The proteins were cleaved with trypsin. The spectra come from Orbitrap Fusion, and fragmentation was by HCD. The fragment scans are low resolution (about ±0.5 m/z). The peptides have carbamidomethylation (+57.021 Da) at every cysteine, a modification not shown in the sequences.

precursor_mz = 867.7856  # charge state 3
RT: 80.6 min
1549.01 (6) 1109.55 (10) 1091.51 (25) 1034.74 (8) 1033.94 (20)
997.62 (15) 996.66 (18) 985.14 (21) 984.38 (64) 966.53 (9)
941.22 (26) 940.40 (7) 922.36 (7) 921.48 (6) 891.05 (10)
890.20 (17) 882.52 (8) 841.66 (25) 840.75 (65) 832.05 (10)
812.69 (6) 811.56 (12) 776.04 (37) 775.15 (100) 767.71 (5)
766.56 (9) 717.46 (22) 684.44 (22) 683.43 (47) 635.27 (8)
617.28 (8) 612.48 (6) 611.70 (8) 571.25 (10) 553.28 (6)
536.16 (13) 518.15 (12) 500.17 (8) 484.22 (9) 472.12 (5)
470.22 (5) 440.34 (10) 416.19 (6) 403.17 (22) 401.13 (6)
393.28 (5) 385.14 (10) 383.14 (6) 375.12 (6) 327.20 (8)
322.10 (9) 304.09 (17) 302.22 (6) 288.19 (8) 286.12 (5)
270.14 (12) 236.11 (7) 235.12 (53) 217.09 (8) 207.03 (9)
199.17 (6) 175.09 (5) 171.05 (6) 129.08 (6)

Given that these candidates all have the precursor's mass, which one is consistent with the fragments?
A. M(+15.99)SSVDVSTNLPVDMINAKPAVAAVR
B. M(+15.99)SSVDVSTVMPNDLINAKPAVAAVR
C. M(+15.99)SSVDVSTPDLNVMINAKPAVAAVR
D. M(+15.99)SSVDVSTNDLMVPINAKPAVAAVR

B
Counting the matched b and y ions gives 17 for A, 21 for B, 17 for C and 17 for D.

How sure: 0.99
Peak assignments: [(175.09, "y1"), (207.03, "a2"), (217.09, "b2-H2O"), (235.12, "b2"), (304.09, "b3-H2O"), (322.10, "b3"), (327.20, "y3-H2O"), (393.28, "a4"), (403.17, "b4-H2O"), (416.19, "y4"), (518.15, "b5-H2O"), (536.16, "b5"), (611.70, "y12^2+"), (617.28, "b6-H2O"), (635.27, "b6"), (683.43, "y7"), (684.44, "y7 iso1"), (717.46, "y14-H2O^2+"), (775.15, "y15^2+"), (811.56, "y8"), (812.69, "y8 iso1"), (840.75, "y16^2+"), (882.52, "y9"), (890.20, "y17^2+"), (922.36, "b9"), (984.38, "y19^2+"), (996.66, "y10"), (1033.94, "y20^2+"), (1091.51, "y21^2+"), (1549.01, "y15")]